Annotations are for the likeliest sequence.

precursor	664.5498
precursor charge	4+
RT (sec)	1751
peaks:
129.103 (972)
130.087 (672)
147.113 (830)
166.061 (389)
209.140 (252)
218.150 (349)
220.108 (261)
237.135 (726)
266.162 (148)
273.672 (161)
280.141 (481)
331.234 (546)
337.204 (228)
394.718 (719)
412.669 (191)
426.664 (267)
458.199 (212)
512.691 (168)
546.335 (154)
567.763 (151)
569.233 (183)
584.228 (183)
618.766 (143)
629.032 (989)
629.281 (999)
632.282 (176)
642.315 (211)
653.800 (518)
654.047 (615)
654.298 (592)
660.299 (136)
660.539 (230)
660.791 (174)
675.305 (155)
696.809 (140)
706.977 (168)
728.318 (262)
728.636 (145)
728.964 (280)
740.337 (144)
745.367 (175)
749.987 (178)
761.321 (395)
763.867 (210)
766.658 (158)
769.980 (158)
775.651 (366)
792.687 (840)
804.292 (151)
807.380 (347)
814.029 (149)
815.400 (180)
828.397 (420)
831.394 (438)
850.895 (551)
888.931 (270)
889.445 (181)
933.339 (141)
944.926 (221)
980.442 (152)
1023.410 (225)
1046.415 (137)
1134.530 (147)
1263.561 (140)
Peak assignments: 147.11 (y(1) +K), 218.15 (y(2) +A), 331.23 (y(3) +L), 337.20 (y(6)^2 +RAD), 394.72 (y(7)^2 +D), 1134.53 (y(10) +C(+57.02)AD), 567.76 (y(10)^2), 1263.56 (y(11) +E), 632.28 (y(11)^2), 745.37 (y(13)^2 +LL), 831.39 (y(15)^2 +GD), 706.98 (y(18)^3 +C(+57.02)C(+57.02)H), 749.99 (y(19)^3 +E), 237.14 (b(2) +VH), 696.81 (b(11)^2), 761.32 (b(12)^2 +E), 775.65 (b(19)^3), 129.10 (y(1)-H2O), 130.09 (y(1)-NH3), 209.14 (a(2)), 660.30 (prec-NH3^4), 458.20 (internal ADDR)
Top hit: VHK(+43.01)EC(+57.02)C(+57.02)HGDLLEC(+57.02)ADDRADLAK
Chance of being right: 30%
Also possible: (+43.01)-VHKEC(+57.02)C(+57.02)HGDLLEC(+57.02)ADDRADLAK (confidence 25%)
The doubt is over which residue is modified.

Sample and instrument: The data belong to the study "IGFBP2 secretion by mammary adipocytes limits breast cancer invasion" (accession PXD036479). Organism of origin: Homo sapiens. Experimental condition: material: conditioned medium; extract: GFP-trap immunoprecipitation after DTBP cross-linking. The protease here was trypsin. Spectra were recorded on Q Exactive HF using HCD fragmentation.